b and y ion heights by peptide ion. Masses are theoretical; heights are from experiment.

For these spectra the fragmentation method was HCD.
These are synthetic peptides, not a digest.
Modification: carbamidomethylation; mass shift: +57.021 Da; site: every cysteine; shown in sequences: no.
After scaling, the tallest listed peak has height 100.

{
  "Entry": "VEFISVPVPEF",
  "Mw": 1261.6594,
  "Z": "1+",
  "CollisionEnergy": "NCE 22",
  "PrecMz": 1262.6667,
  "mz_values": [392.182, 489.271, 576.303, 588.303, 675.371, 687.371, 774.403, 871.492],
  "intensity_values": [34, 7, 5, 100, 24, 6, 6, 7],
  "label": ["y3", "b4", "b5", "y5", "b6", "y6", "y7", "b8"]
}

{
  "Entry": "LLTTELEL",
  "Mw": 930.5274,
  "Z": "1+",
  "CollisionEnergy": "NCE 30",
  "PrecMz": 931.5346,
  "mz_values": [132.102, 227.175, 261.145, 328.223, 374.229, 429.271, 503.271, 558.313, 604.319, 671.397, 800.440],
  "intensity_values": [4, 94, 19, 49, 14, 16, 6, 100, 4, 24, 13],
  "label": ["y1", "b2", "y2", "b3", "y3", "b4", "y4", "b5", "y5", "b6", "b7"]
}

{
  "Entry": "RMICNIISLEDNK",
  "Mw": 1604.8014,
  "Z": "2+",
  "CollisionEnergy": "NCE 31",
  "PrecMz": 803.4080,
  "mz_values": [147.113, 261.156, 376.183, 394.699, 401.233, 494.757, 505.225, 618.309, 675.307, 705.341, 788.391, 818.425, 901.475, 988.507, 1101.591, 1230.633, 1345.660, 1459.703],
  "intensity_values": [34, 96, 50, 11, 7, 8, 28, 16, 28, 44, 52, 20, 93, 45, 45, 66, 100, 24],
  "label": ["y1", "y2", "y3", "b6 2+", "b3", "b8 2+", "y4", "y5", "b5", "y6", "b6", "y7", "b7", "b8", "b9", "b10", "b11", "b12"]
}

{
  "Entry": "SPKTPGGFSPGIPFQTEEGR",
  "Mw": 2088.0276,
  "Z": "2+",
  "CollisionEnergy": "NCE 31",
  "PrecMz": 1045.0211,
  "mz_values": [175.119, 185.092, 232.140, 313.187, 361.183, 414.235, 490.226, 511.287, 568.309, 591.273, 615.809, 719.332, 772.399, 838.407, 859.431, 866.400, 888.931, 929.455, 952.979, 963.453, 1001.505, 1013.505, 1076.537, 1126.589, 1133.559, 1230.611, 1317.643, 1464.712, 1521.733, 1578.755, 1675.807, 1776.855, 1904.950],
  "intensity_values": [4, 14, 8, 37, 6, 100, 3, 1, 2, 7, 2, 5, 6, 23, 8, 3, 7, 3, 18, 70, 4, 4, 3, 14, 5, 37, 19, 5, 4, 6, 66, 8, 1],
  "label": ["y1", "b2", "y2", "b3", "y3", "b4", "y4", "b5", "b6", "y5", "y11 2+", "y6", "b8", "y16 2+", "b9", "y7", "y17 2+", "b18 2+", "y18 2+", "y8", "y19 2+", "b11", "y9", "b12", "y10", "y11", "y12", "y13", "y14", "y15", "y16", "y17", "y18"]
}

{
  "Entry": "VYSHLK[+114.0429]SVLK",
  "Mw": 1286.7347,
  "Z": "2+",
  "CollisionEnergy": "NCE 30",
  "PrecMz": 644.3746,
  "mz_values": [147.113, 260.197, 263.139, 350.171, 359.265, 446.297, 469.793, 487.230, 513.309, 514.780, 594.840, 600.314, 688.435, 801.519, 842.452, 929.484, 938.578, 1025.610, 1028.552, 1141.636, 1188.674],
  "intensity_values": [52, 29, 23, 7, 5, 20, 57, 15, 100, 7, 62, 18, 41, 53, 13, 13, 29, 77, 19, 19, 9],
  "label": ["y1", "y2", "b2", "b3", "y3", "y4", "y7 2+", "b4", "y8 2+", "b8 2+", "y9 2+", "b5", "y5", "y6", "b6", "b7", "y7", "y8", "b8", "b9", "y9"]
}

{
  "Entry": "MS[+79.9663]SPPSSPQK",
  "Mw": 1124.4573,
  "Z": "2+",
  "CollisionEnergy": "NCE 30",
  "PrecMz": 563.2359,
  "mz_values": [147.113, 299.046, 322.174, 370.701, 372.224, 386.078, 459.256, 546.288, 643.341, 740.394, 827.426, 994.424],
  "intensity_values": [7, 11, 2, 90, 18, 2, 6, 7, 58, 100, 22, 10],
  "label": ["y1", "b2", "y6 2+", "y7 2+", "y3", "b3", "y4", "y5", "y6", "y7", "y8", "y9"]
}

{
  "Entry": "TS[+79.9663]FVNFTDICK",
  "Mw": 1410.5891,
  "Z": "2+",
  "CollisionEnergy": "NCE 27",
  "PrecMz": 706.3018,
  "mz_values": [147.113, 269.053, 307.143, 416.122, 420.228, 515.190, 535.254, 636.302, 783.371, 897.413, 996.482, 1105.460, 1143.550],
  "intensity_values": [11, 8, 25, 2, 12, 2, 14, 45, 46, 100, 43, 2, 8],
  "label": ["y1", "b2", "y2", "b3", "y3", "b4", "y4", "y5", "y6", "y7", "y8", "b9", "y9"]
}

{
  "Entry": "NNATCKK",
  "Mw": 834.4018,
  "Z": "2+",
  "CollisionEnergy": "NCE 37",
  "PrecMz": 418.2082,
  "mz_values": [147.113, 229.093, 275.208, 435.238, 536.286, 607.323, 721.366],
  "intensity_values": [79, 57, 54, 69, 100, 68, 23],
  "label": ["y1", "b2", "y2", "y3", "y4", "y5", "y6"]
}